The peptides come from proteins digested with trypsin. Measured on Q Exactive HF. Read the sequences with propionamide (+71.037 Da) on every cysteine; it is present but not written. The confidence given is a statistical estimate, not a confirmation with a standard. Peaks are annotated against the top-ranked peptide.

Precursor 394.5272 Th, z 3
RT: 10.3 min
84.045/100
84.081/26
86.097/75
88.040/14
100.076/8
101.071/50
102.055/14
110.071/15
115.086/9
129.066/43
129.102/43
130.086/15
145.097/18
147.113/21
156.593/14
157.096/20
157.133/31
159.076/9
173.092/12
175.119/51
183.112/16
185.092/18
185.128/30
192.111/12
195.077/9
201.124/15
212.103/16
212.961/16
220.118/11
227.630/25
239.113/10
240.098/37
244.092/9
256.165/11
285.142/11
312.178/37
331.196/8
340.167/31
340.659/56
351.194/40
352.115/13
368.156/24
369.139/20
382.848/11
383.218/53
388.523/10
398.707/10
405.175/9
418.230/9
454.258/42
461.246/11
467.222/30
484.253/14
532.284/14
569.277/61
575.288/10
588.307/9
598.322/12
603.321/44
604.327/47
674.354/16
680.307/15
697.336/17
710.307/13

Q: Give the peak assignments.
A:
y1 175.119
y2 312.178
y2++ 156.593
y3 383.218
y3++ 192.111
y4 454.258
y4++ 227.630
y5 569.277
y5++ 285.142
y6 697.336
y7++ 398.707
y6-NH3 680.307
y6-H2O++ 340.167
y6-NH3++ 340.659
b2-H2O 239.113
b2-NH3 240.098
b3-H2O 368.156
b3-NH3 369.139
b4-H2O 467.222
b6-H2O 710.307
a1 101.071
precursor-H2O+++ 388.523
int(QD) 244.092
immonium E-H2O 84.045
immonium D 88.040
immonium E 102.055
immonium H 110.071

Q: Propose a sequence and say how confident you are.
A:
* QQEVQDAAHR, probability 99%
Probable second peptide in the scan: LAAATGQR (2+), giving b2 185.128, b3 256.165, y4 461.246, y5 532.284, y6 603.321, y7 674.354